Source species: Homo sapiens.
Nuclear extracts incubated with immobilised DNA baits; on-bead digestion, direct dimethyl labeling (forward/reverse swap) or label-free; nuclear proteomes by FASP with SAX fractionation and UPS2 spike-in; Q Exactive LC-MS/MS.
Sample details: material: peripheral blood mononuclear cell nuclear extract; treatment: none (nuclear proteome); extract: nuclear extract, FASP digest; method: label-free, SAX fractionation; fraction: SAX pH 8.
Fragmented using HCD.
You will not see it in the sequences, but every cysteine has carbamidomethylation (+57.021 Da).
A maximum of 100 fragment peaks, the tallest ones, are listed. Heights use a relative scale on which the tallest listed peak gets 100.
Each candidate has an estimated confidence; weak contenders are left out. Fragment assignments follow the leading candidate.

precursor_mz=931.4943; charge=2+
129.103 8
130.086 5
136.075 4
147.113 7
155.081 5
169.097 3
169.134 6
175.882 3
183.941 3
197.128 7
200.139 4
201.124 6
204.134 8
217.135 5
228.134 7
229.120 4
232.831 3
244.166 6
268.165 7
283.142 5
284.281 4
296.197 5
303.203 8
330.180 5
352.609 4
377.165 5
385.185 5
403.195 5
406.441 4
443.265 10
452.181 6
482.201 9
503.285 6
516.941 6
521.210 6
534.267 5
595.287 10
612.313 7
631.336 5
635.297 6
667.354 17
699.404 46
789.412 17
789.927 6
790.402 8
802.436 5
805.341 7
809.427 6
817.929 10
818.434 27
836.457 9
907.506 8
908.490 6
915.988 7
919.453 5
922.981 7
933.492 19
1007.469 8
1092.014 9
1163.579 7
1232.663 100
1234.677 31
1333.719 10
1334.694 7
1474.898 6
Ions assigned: 147.113 y1, 204.134 y2, 303.203 y3, 503.285 y5, 699.404 y7, 836.457 y8, 907.506 y9, 1232.663 y12, 1333.719 y13, 667.354 y13^2, 789.412 y15^2, 817.929 y16^2, 228.134 b2, 1163.579 b11, 129.103 y1-18, 130.086 y1-17, 809.427 y16-17^2, 612.313 b6-18, 200.139 a2, 922.981 parent-17^2, 155.081 internal GP, 169.134 internal PV-28, 197.128 internal PV, 201.124 internal DL-28, 229.120 internal DL, 268.165 internal PVA, 403.195 internal GPFT, 534.267 internal PDLAH
ID: INGPFTPDLAHPVAEVGK (very high, 99%)
PTMs: none
Formula: C85H132N22O25
Calculated mass: 1860.9734 Da
Share of listed intensity explained: 56%
Backbone bonds with an ion: 11 of 17
Source protein: Aconitate hydratase, mitochondrial (ACO2, Q99798)
Protein positions: 349-366
Observed mass: 1860.974 Da
Order not shown by the fragments: I1-N2, P4-F5, P7-L9, P12-V13, A14-E15